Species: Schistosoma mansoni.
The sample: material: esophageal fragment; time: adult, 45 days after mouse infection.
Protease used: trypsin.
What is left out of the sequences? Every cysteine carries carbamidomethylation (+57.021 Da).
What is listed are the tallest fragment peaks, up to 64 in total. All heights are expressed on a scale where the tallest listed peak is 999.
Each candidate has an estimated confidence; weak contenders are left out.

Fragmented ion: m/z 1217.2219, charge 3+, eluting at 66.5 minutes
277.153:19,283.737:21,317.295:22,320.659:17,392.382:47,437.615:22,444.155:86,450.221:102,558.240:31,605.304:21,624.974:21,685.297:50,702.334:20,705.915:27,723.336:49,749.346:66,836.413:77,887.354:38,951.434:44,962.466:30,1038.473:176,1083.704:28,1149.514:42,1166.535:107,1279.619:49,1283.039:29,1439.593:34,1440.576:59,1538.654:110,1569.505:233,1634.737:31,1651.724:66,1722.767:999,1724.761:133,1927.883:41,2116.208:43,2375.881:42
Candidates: {"NKDDYLSNSDSAEVIYLPGCEIQSDLCISSEK": "90%"}
Modified residues: only the fixed ones
Share of listed intensity explained: 71%
Bonds covered: 12 of 31
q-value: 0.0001
Organism: Schistosoma mansoni
Neutral mass: 3648.644 Da
Labelled peaks: 277.153 -> YL internal | 444.155 -> PGCE internal | 450.221 -> y4 | 685.297 -> PGCEIQ internal | 723.336 -> y6 | 749.346 -> b6 | 836.413 -> y7 | 951.434 -> y8 | 1038.473 -> y9 | 1149.514 -> y10-NH3 | 1166.535 -> y10 | 1279.619 -> y11 | 1439.593 -> b13 | 1538.654 -> b14 | 1634.737 -> b15-NH3 | 1651.724 -> b15 | 1722.767 -> y15 | 1927.883 -> b17